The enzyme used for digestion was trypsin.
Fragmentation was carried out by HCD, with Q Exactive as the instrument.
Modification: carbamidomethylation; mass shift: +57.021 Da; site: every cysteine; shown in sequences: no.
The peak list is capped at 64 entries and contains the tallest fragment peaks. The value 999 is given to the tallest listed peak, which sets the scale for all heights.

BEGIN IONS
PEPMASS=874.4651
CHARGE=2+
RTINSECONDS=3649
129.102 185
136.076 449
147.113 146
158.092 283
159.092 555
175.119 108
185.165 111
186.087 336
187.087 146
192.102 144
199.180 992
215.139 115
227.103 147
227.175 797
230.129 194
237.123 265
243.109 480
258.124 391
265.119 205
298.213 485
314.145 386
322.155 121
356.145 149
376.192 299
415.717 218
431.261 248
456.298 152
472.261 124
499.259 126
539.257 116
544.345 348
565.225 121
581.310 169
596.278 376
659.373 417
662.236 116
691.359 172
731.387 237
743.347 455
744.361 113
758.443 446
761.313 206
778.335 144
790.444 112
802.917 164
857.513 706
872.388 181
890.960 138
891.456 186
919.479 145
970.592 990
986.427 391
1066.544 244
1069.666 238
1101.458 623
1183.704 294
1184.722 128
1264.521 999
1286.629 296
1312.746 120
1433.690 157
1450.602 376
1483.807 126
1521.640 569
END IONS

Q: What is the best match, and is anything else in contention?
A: YTGNENVIVVDLGNLK 0.99

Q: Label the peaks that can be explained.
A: y9 (970.59), y8 (857.51), immonium Y (136.08), y7 (758.44), y6 (659.37), y5 (544.35), y11 (1183.70), a2 (237.12), y4 (431.26), y10 (1069.67), b7-NH3 (761.31), b2 (265.12), y1-H2O (129.10), y1 (147.11), b7 (778.34), y14 (1483.81), b5 (565.23), y12 (1312.75), b6-NH3 (662.24)
Looks chimeric with: LIAWYDNEFGYSNR, 2+, precursor 874.41. Ions: y1 (175.12), b2 (227.18), b3 (298.21), y3 (376.19), y4 (539.26), y5 (596.28), y6 (743.35), y7 (872.39), y8 (986.43), y9 (1101.46), y10 (1264.52), y11 (1450.60), y12 (1521.64)